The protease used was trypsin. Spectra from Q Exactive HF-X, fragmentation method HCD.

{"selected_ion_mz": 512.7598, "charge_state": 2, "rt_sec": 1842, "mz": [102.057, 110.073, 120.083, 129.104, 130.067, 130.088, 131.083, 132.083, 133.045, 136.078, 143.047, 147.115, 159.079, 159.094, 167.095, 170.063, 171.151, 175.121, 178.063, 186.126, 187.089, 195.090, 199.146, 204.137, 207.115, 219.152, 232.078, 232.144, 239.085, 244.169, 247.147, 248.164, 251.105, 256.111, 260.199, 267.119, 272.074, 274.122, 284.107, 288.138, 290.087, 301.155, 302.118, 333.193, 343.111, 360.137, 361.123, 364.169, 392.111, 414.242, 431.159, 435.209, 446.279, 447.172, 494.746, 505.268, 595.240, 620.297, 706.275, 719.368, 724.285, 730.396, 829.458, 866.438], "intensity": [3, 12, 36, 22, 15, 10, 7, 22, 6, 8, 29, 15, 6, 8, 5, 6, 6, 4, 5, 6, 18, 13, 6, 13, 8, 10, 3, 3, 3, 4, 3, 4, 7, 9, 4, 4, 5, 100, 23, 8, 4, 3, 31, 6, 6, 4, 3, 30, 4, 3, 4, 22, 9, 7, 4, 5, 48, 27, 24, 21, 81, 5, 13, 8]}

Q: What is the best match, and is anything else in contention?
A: ASFVDEQTK [near certain]

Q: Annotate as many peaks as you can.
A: 102.057 is imm E; 120.083 is imm F; 129.104 is y1-H2O; 130.088 is y1-NH3; 131.083 is a2; 147.115 is y1; 159.079 is b2; 248.164 is y2; 288.138 is b3-H2O; 505.268 is y4; 620.297 is y5; 719.368 is y6; 866.438 is y7
Probable co-eluting peptide: DWEC[Carbamidomethyl]AC[Carbamidomethyl]GK, charge 2, m/z 513.20; its peaks: 204.137 is y2; 302.118 is b2; 364.169 is y3; 431.159 is b3; 435.209 is y4; 595.240 is y5; 724.285 is y6